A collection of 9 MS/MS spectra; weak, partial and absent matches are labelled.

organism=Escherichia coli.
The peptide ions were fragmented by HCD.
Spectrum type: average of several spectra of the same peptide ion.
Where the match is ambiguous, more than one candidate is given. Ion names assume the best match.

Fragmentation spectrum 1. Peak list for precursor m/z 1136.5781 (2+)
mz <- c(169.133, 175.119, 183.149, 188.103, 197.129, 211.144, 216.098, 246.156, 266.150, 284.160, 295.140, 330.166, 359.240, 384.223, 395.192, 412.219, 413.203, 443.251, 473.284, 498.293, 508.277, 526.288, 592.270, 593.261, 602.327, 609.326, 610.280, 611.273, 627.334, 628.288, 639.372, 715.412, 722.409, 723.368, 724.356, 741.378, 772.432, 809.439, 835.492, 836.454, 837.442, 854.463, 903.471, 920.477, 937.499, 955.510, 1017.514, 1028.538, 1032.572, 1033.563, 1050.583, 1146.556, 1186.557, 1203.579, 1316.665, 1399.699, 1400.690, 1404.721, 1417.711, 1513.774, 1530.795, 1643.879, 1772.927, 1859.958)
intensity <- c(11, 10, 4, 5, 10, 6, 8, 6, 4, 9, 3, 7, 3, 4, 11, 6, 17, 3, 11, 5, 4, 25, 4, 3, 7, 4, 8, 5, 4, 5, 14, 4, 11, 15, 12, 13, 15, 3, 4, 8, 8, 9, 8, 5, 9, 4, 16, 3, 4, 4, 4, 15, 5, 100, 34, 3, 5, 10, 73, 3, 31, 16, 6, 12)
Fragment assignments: {"y1": 175.12, "y2": 246.16, "y3": 359.24, "y4": 473.28, "y5": 602.33, "y6": 715.41, "y7": 772.43, "y8": 903.47, "y9": 1017.51, "y10": 1146.56, "y11": 1203.58, "y12": 1316.67, "y13": 1417.71, "y14": 1530.80, "y15": 1643.88, "y16": 1772.93, "y17": 1859.96, "y19(2+)": 1028.54, "b4": 413.20, "y11-NH3": 1186.56, "y13-H2O": 1399.70, "y13-NH3": 1400.69, "y14-NH3": 1513.77, "b4-H2O": 395.19, "b6-H2O": 611.27, "b7-H2O": 724.36, "b8-H2O": 837.44, "int. PV-CO": 169.13, "int. PV": 197.13, "int. PVS-H2O": 266.15, "int. PVS": 284.16, "int. SEL": 330.17, "int. SELI": 443.25, "int. PVSEL": 526.29, "int. PVSELI": 639.37}
Possible peptides:
1. N[Deamidated]TPVSELITLGENMGLENLAR, confident
Calculated mass: 2271.1417 Da | Intensity explained: 75% | From protein: Transcription termination factor Rho (rho, P0AG30) | Protein's organism: Escherichia coli | Order not shown by the fragments: N1-T2, P3-V4

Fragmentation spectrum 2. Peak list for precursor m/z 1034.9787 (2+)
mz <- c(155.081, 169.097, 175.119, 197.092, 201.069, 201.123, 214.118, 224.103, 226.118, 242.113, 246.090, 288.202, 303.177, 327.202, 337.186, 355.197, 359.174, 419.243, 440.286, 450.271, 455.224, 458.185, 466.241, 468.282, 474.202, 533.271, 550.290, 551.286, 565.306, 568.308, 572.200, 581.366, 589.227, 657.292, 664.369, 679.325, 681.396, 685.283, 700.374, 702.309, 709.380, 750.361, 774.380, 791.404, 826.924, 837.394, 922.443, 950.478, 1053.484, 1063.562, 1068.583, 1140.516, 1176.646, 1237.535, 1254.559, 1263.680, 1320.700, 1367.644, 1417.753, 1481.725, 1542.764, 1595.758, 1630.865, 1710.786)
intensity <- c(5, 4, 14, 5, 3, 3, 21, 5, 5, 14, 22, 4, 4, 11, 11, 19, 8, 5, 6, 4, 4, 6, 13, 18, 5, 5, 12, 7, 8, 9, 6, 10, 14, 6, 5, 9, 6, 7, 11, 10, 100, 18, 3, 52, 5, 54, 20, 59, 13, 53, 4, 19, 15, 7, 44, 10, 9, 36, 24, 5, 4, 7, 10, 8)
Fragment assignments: {"y1": 175.12, "y2": 303.18, "y3": 466.24, "y4": 565.31, "y6": 791.40, "y7": 922.44, "y8": 1053.48, "y9": 1140.52, "y10": 1254.56, "y11": 1367.64, "y13": 1595.76, "y14": 1710.79, "b2": 246.09, "b3": 359.17, "b4": 474.20, "b5": 589.23, "b6": 702.31, "y6-NH3": 774.38, "y10-NH3": 1237.54, "b5-NH3": 572.20, "b6-NH3": 685.28, "int. NLDD": 458.19}
Possible peptides:
1. MNLDDIINSMMPEVYQR, confident
Calculated mass: 2067.9428 Da | Intensity explained: 35% | From protein: Uncharacterized protein YeaC (yeaC, P76231) | Protein's organism: Escherichia coli | Order not shown by the fragments: M1-N2, P12-E13

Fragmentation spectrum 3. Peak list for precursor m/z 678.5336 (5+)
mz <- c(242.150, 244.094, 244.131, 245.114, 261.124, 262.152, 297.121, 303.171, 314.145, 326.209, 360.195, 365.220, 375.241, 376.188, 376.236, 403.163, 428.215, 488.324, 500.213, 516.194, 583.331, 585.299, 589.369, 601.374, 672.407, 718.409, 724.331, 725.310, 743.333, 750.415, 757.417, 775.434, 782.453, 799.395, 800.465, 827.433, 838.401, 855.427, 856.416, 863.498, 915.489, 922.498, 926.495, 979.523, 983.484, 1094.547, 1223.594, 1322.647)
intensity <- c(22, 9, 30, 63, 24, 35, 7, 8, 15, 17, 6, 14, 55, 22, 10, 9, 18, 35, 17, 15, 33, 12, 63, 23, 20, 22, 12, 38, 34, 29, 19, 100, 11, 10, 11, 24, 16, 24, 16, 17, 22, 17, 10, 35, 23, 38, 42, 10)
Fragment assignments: {"y2": 262.15, "y3": 375.24, "y4": 488.32, "y5": 589.37, "y6": 718.41, "y7": 775.43, "y8": 922.50, "y9": 979.52, "y10": 1094.55, "y11": 1223.59, "y12": 1322.65, "b3": 314.15, "b5": 500.21, "b8": 855.43, "b9": 983.48, "y7-H2O": 757.42, "b3-NH3": 297.12, "b7-H2O": 724.33, "b7-NH3": 725.31, "b8-NH3": 838.40, "a8": 827.43, "int. IQ": 242.15, "int. QGEL": 428.22, "b8+i": 856.42}
Possible peptides:
1. NAQGELEIQVGDEVDVALDAVEDGFGETLLSR, fairly confident
Calculated mass: 3387.6318 Da | Intensity explained: 61% | From protein: Small ribosomal subunit protein bS1 (rpsA, P0AG67) | Protein's organism: Escherichia coli | Order not shown by the fragments: N1-Q3, G4-E5, L6-I8, V10-A20, S31-R32

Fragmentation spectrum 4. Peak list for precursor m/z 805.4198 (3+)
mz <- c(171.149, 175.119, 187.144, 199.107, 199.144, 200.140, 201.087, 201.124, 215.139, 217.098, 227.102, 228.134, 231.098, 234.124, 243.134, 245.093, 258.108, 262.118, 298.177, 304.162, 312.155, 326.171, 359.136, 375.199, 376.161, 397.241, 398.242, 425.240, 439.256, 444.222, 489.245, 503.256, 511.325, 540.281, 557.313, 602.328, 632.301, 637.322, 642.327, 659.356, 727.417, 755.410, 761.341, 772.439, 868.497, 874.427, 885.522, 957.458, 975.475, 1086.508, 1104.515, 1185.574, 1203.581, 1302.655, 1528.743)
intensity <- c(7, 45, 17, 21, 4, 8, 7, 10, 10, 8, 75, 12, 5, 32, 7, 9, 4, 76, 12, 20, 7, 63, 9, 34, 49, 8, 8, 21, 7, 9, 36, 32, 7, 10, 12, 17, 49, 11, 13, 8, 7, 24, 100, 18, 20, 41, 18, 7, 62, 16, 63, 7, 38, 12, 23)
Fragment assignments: {"y1": 175.12, "y2": 304.16, "y3": 375.20, "y4": 503.26, "y5": 632.30, "y6": 761.34, "y7": 874.43, "y8": 975.48, "y9": 1104.52, "y10": 1203.58, "y11": 1302.66, "y13": 1528.74, "b2": 262.12, "y8-H2O": 957.46, "y9-H2O": 1086.51, "y10-H2O": 1185.57, "b2-NH3": 245.09, "b3-H2O": 359.14, "b6-H2O": 642.33, "b7-H2O": 755.41, "b8-H2O": 868.50, "a2": 234.12, "int. VV-CO": 171.15, "int. TI-CO": 187.14, "int. PE-CO": 199.11, "int. VV": 199.14, "int. AE": 201.09, "int. TI": 215.14, "int. PE": 227.10, "int. ET": 231.10, "int. IE": 243.13, "int. EQ": 258.11, "int. PEV": 326.17, "int. PEVV": 425.24, "int. LPEV": 439.26}
Possible peptides:
1. NFDLLGLLPEVVETIEEQAER, confident
Calculated mass: 2413.2377 Da | Intensity explained: 78% | Order not shown by the fragments: N1-F2, D3-L8, P9-E10

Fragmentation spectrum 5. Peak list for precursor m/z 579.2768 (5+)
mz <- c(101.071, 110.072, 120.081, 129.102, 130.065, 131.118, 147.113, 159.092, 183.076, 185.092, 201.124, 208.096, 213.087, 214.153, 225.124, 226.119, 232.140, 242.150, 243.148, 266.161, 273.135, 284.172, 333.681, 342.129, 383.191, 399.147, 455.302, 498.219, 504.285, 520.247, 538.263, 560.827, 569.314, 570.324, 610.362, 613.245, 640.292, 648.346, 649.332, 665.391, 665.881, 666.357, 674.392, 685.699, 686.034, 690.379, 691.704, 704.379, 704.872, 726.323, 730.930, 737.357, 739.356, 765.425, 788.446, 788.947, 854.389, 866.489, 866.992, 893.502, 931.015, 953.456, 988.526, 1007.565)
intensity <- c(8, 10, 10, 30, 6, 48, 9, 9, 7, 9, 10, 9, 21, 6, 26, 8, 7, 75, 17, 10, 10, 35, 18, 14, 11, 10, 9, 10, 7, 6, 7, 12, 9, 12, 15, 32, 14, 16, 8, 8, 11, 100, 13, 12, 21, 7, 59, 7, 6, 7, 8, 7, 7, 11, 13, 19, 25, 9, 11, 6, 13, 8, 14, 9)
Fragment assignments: {"y2": 232.14, "y4(3+)": 159.09, "y6": 737.36, "y11-NH3(2+)": 666.36, "a2": 273.14, "immonium Q": 101.07, "immonium H": 110.07, "immonium F": 120.08}
Possible peptides:
1. NWFEKESGDISNHQIEQIFDKDGR, tentative

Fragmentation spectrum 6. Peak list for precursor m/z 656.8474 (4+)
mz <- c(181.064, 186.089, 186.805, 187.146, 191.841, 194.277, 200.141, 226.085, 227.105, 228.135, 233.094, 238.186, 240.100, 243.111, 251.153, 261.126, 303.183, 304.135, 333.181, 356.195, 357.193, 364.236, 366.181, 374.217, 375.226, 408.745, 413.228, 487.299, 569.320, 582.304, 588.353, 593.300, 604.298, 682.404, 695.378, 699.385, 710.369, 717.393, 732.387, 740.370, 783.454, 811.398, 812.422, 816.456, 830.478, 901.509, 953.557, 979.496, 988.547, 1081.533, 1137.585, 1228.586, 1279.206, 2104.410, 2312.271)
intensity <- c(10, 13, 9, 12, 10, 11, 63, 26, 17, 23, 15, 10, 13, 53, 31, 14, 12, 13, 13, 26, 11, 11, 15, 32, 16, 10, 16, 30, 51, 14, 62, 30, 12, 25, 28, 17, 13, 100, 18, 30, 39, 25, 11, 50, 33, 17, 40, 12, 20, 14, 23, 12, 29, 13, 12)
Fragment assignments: {"y3": 413.23, "y5": 569.32, "y6": 682.40, "y7": 783.45, "y9": 953.56, "b2": 243.11, "b3": 356.20, "b6": 695.38, "b2-NH3": 226.09, "int. PELIEQ": 710.37, "b3+i": 357.19}
Possible peptides:
1. NQLPELIEQIN[Deamidated]ASGYGLTLGVHTR, fairly confident
Calculated mass: 2623.3606 Da | Intensity explained: 25% | From protein: Bifunctional protein PutA (putA, P09546) | Protein's organism: Escherichia coli | Order not shown by the fragments: N1-Q2, P4-L6, I7-Y15, G16-L17, G20-V21, H22-R24

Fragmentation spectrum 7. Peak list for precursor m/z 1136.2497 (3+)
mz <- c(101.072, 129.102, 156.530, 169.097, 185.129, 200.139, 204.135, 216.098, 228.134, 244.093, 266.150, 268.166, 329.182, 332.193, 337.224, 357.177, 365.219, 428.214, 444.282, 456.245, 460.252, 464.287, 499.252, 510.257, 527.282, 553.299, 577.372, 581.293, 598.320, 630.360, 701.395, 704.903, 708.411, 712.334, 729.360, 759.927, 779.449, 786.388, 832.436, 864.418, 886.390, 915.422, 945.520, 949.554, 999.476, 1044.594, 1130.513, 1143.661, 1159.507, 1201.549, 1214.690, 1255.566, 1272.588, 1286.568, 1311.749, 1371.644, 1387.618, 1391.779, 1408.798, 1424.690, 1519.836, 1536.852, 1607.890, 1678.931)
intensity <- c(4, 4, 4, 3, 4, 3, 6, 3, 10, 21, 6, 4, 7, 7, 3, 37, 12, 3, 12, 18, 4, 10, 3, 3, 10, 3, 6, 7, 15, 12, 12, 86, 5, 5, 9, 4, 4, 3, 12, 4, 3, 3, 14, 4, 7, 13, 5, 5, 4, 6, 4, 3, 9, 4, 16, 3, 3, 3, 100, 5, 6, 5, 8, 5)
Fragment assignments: {"y2": 204.14, "y4": 332.19, "y5": 460.25, "y7": 630.36, "y8": 701.40, "y9": 832.44, "y10": 945.52, "y11": 1044.59, "y12": 1143.66, "y13": 1214.69, "y14": 1311.75, "y15": 1408.80, "y15(2+)": 704.90, "y16": 1536.85, "y17": 1607.89, "y18": 1678.93, "b2": 244.09, "b3": 357.18, "b4": 456.25, "b5": 527.28, "b6": 598.32, "b7": 729.36, "b8": 786.39, "b9": 915.42, "b12": 1286.57, "b13": 1387.62, "y1-H2O": 129.10, "y15-NH3": 1391.78, "y16-NH3": 1519.84, "b5-NH3": 510.26, "b6-NH3": 581.29, "b7-NH3": 712.33, "a2": 216.10, "a3": 329.18, "int. PA": 169.10, "int. LA": 185.13, "int. PPA": 266.15, "int. PAV": 268.17, "int. PPAV": 365.22, "int. PPAVV": 464.29, "int. PPAVVL": 577.37, "immonium Q": 101.07}
Possible peptides:
1. NELVAAMGEENQTLN[Deamidated]LAAQPPAVVLMAGLQGAGK, fairly confident
2. NELVAAMGEEN[Deamidated]QTLNLAAQPPAVVLMAGLQGAGK, doubtful
Calculated mass: 3405.7272 Da | Intensity explained: 83% | From protein: Signal recognition particle protein (ffh, P0AGD7) | Protein's organism: Escherichia coli | Order not shown by the fragments: N1-E2, E10-Q12, L14-L16, G28-L29, G31-A32, G33-K34

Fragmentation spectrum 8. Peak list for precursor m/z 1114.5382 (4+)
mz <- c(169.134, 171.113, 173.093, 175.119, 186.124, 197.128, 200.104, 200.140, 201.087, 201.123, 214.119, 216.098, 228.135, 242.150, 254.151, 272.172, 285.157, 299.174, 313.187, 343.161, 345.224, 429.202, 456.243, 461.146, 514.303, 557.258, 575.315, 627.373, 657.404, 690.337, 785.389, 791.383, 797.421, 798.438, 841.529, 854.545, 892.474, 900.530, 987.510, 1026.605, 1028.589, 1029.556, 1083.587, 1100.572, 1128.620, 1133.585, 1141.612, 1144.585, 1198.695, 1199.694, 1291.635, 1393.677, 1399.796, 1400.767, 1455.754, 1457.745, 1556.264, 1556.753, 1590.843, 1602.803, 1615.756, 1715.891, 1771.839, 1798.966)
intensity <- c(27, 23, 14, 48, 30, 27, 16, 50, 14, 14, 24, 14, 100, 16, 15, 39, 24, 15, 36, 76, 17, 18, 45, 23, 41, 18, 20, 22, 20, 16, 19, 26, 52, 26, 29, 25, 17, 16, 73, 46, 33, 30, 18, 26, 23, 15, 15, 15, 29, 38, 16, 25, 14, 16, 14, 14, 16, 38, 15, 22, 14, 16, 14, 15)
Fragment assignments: {"y1": 175.12, "y4": 514.30, "y5": 627.37, "y7": 854.55, "y9": 1026.61, "y10": 1141.61, "y12": 1455.75, "y13": 1602.80, "y14": 1715.89, "y19(2+)": 1133.59, "y22(2+)": 1291.64, "y24(2+)": 1393.68, "y27(2+)": 1556.75, "b2": 228.14, "b3": 343.16, "b4": 456.24, "a2": 200.14, "int. NAL": 299.17, "int. C[Carbamidomethyl]AND": 461.15}
Possible peptides:
1. NLDLIC[Carbamidomethyl]ANDVSQPTQGFNSDN[Deamidated]NALHLFWQDGDKVLPLER, tentative
2. NLDLIC[Carbamidomethyl]ANDVSQPTQGFNSDNN[Deamidated]ALHLFWQDGDKVLPLER, tentative
3. NLDLIC[Carbamidomethyl]ANDVSQPTQGFN[Deamidated]SDNNALHLFWQDGDKVLPLER, doubtful
From protein: Coenzyme A biosynthesis bifunctional protein CoaBC (coaBC, P0ABQ0) | Protein's organism: Escherichia coli

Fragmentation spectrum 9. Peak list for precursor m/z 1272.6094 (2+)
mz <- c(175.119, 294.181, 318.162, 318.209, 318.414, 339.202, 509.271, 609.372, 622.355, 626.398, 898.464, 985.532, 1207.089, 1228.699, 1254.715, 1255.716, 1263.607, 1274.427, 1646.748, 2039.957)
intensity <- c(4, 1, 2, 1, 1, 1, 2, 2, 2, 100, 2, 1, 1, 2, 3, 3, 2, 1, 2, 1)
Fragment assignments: {"y2": 294.18, "y5": 509.27, "y6": 622.36, "y8": 898.46, "y18": 2039.96, "y21(2+)": 1207.09, "b14": 1646.75, "precursor-H2O(2+)": 1263.61}
Possible peptides:
1. MPYIGLTGSYRYEDFELGGTFK, fairly confident
Calculated mass: 2543.2043 Da | Intensity explained: 10% | From protein: Protease 7 (ompT, P09169) | Protein's organism: Escherichia coli | Order not shown by the fragments: P2-I4, G5-D14, F15-E16, G18-T20, F21-K22